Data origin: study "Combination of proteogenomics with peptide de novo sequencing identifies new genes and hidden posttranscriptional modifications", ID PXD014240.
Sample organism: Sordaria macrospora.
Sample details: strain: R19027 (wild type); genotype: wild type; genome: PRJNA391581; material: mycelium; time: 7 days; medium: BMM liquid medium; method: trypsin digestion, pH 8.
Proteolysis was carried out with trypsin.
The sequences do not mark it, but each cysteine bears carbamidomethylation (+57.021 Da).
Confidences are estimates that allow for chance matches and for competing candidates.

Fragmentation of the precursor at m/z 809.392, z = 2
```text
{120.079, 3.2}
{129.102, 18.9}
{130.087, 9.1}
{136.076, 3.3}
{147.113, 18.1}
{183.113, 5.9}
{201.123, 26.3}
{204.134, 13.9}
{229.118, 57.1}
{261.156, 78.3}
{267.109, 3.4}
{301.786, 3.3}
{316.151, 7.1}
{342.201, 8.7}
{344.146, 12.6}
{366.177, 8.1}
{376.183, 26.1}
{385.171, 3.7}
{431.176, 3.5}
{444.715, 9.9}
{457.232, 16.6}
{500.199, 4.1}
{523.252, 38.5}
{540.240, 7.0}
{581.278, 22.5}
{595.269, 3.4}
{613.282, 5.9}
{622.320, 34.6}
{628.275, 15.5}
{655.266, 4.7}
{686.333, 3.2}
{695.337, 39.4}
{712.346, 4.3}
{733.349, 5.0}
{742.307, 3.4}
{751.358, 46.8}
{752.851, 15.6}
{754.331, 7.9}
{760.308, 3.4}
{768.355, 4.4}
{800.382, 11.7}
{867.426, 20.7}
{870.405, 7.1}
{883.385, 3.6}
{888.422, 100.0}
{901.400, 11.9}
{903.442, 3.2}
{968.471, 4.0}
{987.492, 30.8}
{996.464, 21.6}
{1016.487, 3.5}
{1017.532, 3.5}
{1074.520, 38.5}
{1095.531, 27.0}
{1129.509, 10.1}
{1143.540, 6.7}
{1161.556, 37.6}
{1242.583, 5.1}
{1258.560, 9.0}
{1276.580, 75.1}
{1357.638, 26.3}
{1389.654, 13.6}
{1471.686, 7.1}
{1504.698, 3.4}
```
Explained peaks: 147.11 y1 +K, 204.13 y2 +G, 261.16 y3 +G, 376.18 y4 +D, 523.25 y5 +F, 622.32 y6 +V, 751.36 y7 +E, 888.42 y8 +H, 444.72 y8^2, 987.49 y9 +V, 1074.52 y10 +S, 1161.56 y11 +S, 581.28 y11^2, 1276.58 y12 +D, 1389.65 y13 +L, 695.34 y13^2, 1504.70 y14 +D, 752.85 y14^2, 229.12 b2 +LD, 342.20 b3 +L, 457.23 b4 +D, 867.43 b8, 996.46 b9 +E, 1095.53 b10 +V, 1357.64 b12 +FD, 1471.69 b14 +GG, 129.10 y1-H2O, 130.09 y1-NH3, 733.35 y7-H2O, 870.41 y8-H2O, 1143.54 y11-H2O, 1258.56 y12-H2O, 686.33 y13-H2O^2, 613.28 b6-H2O, 712.35 b7-H2O, 201.12 a2, 968.47 a9, 800.38 p-H2O^2, 267.11 int(HE), 316.15 int(LDS), 344.15 int(DLD), 366.18 int(VHE), 431.18 int(DLDS), 120.08 imm. F
Match: LDLDSSVHEVFDGGK (prob. 0.99)
Modifications: none | Elemental formula: C70H108N18O26 | Monoisotopic mass: 1616.7682 Da | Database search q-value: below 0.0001 | Precursor neutral mass: 1616.769 Da | Residues the ladder does not order: none